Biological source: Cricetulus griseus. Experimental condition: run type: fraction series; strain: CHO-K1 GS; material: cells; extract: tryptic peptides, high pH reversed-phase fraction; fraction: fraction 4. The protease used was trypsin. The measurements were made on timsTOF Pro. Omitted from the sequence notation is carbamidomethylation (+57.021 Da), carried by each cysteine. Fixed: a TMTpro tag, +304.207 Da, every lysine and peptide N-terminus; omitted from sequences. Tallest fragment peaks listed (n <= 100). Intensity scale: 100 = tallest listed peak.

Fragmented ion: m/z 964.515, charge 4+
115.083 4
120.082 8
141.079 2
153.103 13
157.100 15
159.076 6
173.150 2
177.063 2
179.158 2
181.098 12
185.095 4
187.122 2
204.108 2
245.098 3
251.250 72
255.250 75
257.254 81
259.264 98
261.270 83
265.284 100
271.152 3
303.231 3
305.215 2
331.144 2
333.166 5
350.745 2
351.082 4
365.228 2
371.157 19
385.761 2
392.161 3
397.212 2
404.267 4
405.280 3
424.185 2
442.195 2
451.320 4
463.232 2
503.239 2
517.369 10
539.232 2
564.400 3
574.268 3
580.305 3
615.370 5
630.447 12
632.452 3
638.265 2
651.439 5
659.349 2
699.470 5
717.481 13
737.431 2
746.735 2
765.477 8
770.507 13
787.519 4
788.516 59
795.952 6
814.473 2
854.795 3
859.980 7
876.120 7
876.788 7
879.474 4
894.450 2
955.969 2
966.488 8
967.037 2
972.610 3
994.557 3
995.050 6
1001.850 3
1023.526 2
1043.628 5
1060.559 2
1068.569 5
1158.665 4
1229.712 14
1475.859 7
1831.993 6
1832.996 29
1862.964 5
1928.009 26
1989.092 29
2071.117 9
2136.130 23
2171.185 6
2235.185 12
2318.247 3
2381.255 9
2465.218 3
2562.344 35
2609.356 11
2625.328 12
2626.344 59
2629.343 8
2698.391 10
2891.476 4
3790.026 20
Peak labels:
451.320 → y1
564.400 → y2
651.439 → y3
765.477 → y4
1475.859 → y7
795.952 → y8^2
859.980 → y9^2
1832.996 → y10
1989.092 → y12
995.050 → y12^2
2136.130 → y13
1068.569 → y13^2
2235.185 → y14
2626.344 → y17
876.120 → y17^3
517.369 → b2
630.447 → b3
717.481 → b4
788.516 → b5
972.610 → b7
1043.628 → b8
1158.665 → b9
1229.712 → b10
2171.185 → y14-CH4SO
2318.247 → y15-CH4SO
2562.344 → y17-CH4SO
2609.356 → y17-NH3
699.470 → b4-H2O
770.507 → b5-H2O
371.157 → internal PSAD
392.161 → internal PM[Oxidation]F
442.195 → internal PSADA
638.265 → internal PM[Oxidation]FVM[Oxidation]
120.082 → immonium F
305.215 → whole tag
Leading candidate: VIISAPSADAPM[Oxidation]FVM[Oxidation]GVNQDKYDNSLK
Conf.: very high, 99%
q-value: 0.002
Precursor neutral mass: 3854.031 Da
Residues whose order the peaks leave open: V1-I2, P6-S7, P11-F13, G16-V17, K21-D23